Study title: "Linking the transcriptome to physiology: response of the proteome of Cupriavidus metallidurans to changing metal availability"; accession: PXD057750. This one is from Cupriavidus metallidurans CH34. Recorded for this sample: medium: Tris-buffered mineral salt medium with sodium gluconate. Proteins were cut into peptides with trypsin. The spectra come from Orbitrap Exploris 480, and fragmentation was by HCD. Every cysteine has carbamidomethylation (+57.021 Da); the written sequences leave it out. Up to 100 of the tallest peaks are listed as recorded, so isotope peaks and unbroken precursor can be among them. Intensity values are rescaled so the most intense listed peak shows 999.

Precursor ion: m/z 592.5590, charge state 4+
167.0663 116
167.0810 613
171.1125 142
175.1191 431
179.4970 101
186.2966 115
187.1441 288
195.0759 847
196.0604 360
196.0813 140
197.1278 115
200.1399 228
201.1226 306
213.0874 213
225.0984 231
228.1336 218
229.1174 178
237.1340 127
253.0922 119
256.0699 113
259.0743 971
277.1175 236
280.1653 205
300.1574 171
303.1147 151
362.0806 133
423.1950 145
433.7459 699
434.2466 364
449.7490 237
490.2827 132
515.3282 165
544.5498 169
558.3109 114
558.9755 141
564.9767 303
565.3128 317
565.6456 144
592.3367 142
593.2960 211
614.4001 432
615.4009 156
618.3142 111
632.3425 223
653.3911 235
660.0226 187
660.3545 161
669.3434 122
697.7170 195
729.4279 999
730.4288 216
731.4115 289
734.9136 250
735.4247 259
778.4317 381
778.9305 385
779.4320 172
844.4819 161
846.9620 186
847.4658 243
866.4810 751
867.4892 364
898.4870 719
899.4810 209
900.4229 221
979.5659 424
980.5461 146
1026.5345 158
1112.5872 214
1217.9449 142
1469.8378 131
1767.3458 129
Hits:
1. EM[+15.9949]IDAVHSYGGIVLHDVINIR, probability 0.99
Modified residues: oxidation on M2 | Elemental formula: C104H167N29O32S | Calculated mass: 2366.2053 Da | Error: +0.7 ppm | Intensity explained: 59% | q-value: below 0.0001 | Taxon: Cupriavidus metallidurans | Observed mass: 2366.207 Da | Residues whose order the peaks leave open: E1-M2, D4-V6, G10-V13, I18-I20
Matched peaks:
y6 729.4279
b2-H2O 259.0743
y7 866.4810
y7²⁺ 433.7459
y5 614.4001
y1 175.1191
y8 979.5659
y14²⁺+i 778.9305
y14²⁺ 778.4317
y7+i 867.4892
y7²⁺+i 434.2466
y15³⁺+i 565.3128
internal ID-CO 201.1226
y15³⁺ 564.9767
y13²⁺ 734.9136
y15²⁺+i 847.4658
y12²⁺ 653.3911
internal HS 225.0984
internal IN-CO 200.1399
internal IN 228.1336
y6+i 730.4288
b2-CH4SO 213.0874
y19³⁺ 697.7170
y18³⁺ 660.0226
y15²⁺ 846.9620
internal ID 229.1174
y14²⁺+2i 779.4320
internal IDA 300.1574
y4 515.3282
y18³⁺+i 660.3545
y5+i 615.4009
internal DAVH 423.1950
y15³⁺+2i 565.6456
internal AV 171.1125
y8²⁺ 490.2827
internal VH 237.1340
internal HD 253.0922